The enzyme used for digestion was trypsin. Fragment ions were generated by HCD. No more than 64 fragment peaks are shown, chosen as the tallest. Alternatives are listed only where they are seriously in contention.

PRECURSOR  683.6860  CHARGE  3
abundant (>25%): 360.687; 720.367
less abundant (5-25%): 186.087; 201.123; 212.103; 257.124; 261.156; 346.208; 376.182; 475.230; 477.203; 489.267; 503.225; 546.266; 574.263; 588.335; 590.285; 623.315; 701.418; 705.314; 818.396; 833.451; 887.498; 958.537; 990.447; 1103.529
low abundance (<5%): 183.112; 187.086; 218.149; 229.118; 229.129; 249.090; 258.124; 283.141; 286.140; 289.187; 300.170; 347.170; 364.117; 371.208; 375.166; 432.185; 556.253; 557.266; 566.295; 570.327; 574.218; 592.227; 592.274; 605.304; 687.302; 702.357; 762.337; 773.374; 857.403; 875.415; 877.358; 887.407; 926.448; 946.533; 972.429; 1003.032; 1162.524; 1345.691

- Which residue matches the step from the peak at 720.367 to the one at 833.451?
  The gap comes to 113.084. The residue that fits is leucine or isoleucine (L/I), residue mass 113.084.

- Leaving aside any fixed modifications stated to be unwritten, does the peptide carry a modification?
  Yes, the peptide is modified: oxidation on M5.

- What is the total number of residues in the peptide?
  It has 20 residues.

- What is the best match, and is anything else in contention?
  DIDTM(ox)ILDGLIIPGGYGAAK (very likely)

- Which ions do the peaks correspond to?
  201.123 (a2) | 212.103 (int(PGG)) | 218.149 (y2) | 229.118 (b2) | 249.090 (int(TM(ox))) | 286.140 (int(LDG)) | 289.187 (y3) | 346.208 (y4) | 360.687 (y8++) | 364.117 (int(DTM(ox))) | 375.166 (int(PGGY)) | 432.185 (int(PGGYG)) | 477.203 (int(IDTM(ox))) | 503.225 (int(PGGYGA)) | 566.295 (y6) | 574.218 (b5-H2O) | 592.227 (b5) | 623.315 (y7) | 687.302 (b6-H2O) | 705.314 (b6) | 720.367 (y8) | 818.396 (b7) | 833.451 (y9) | 926.448 (b9-CH4SO) | 946.533 (y10) | 972.429 (b9-H2O) | 990.447 (b9) | 1103.529 (b10)